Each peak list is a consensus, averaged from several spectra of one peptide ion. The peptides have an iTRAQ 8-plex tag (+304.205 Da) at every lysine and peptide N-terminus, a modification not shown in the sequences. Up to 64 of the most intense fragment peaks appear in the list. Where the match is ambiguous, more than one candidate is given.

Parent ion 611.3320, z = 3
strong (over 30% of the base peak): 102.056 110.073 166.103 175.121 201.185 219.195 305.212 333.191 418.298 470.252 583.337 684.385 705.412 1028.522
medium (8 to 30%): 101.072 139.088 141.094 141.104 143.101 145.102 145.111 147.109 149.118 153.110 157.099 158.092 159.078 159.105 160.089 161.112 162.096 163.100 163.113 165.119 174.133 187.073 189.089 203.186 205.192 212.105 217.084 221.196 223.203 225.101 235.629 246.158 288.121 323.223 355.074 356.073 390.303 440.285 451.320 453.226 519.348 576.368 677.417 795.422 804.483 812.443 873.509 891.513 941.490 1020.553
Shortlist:
1) ITGEVSEQTIHSAR - 99%
Chemical formula: C70[13C]7H130N23[15N]O27
Cleavages seen: 13 of 13
Residues the ladder does not order: none
Assigned peaks: 175.121 [y1 +R]; 246.158 [y2 +A]; 333.191 [y3 +S]; 470.252 [y4 +H]; 235.629 [y4++]; 583.337 [y5 +I]; 684.385 [y6 +T]; 812.443 [y7 +Q]; 941.490 [y8 +E]; 1028.522 [y9 +S]; 418.298 [b1 +I]; 519.348 [b2 +T]; 576.368 [b3 +G]; 705.412 [b4 +E]; 804.483 [b5 +V]; 891.513 [b6 +S]; 1020.553 [b7 +E]; 158.092 [y1-NH3]; 453.226 [y4-NH3]; 795.422 [y7-NH3]; 873.509 [b6-H2O]; 390.303 [a1]; 677.417 [a4]; 159.078 [TG internal]; 187.073 [GE internal]; 189.089 [SE-CO internal]; 217.084 [SE internal]; 225.101 [HS internal]; 288.121 [TGE internal]; 101.072 [imm. Q]; 102.056 [imm. E]; 110.073 [imm. H]; 305.212 [cleaved tag]

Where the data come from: The sample derives from Escherichia coli. Fragmentation = HCD.